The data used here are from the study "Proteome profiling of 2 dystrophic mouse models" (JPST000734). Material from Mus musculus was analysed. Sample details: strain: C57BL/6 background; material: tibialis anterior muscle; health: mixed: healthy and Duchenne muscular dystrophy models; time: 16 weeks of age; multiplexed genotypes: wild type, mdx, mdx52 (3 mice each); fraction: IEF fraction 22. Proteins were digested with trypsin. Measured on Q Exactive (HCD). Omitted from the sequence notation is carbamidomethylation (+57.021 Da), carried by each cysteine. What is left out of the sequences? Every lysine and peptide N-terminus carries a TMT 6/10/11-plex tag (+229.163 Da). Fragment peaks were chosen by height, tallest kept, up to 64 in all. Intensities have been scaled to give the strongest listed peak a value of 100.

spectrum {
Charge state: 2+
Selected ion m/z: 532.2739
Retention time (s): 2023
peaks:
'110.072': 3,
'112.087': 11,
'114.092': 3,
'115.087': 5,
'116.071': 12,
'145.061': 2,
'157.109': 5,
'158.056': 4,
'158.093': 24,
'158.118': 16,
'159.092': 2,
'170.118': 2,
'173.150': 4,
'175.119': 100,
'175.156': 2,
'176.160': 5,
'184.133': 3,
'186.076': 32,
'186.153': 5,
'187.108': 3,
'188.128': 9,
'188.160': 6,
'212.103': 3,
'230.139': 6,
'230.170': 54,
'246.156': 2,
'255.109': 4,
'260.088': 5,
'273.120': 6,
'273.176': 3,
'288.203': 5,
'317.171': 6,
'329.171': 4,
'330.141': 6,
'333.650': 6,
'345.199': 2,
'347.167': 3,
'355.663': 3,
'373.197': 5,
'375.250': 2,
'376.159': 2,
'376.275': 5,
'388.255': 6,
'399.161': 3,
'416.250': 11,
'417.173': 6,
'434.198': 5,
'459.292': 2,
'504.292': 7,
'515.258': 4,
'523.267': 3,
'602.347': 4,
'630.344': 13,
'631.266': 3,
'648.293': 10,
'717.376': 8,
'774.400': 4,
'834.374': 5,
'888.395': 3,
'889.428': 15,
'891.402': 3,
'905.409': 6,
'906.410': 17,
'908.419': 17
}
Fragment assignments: 175.119 (y(1)), 347.167 (y(3)), 434.198 (y(4)), 648.293 (y(6)), 416.250 (b(1)), 630.344 (b(3)), 717.376 (b(4)), 774.400 (b(5)), 889.428 (b(6)), 157.109 (y(1)-H2O), 158.093 (y(1)-NH3), 273.120 (y(2)-NH3), 330.141 (y(3)-NH3), 417.173 (y(4)-NH3), 515.258 (y(5)-H2O), 631.266 (y(6)-NH3), 388.255 (a(1)), 602.347 (a(3)), 523.267 (p-H2O++), 145.061 (int. SG), 187.108 (int. VS), 260.088 (int. SGN(deam)), 112.087 (imm. R-NH3), 159.092 (imm. W), 230.170 (tag ion)
What it could be:
  WDVSGN(deam)R (0.98)
Calculated monoisotopic mass: 1062.5297 Da
Precursor mass error: +3.3 ppm
Matched intensity: 57%
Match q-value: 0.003
Protein match: Bifunctional glutamate/proline--tRNA ligase (Eprs1, Q8CGC7)
Measured neutral mass: 1062.533 Da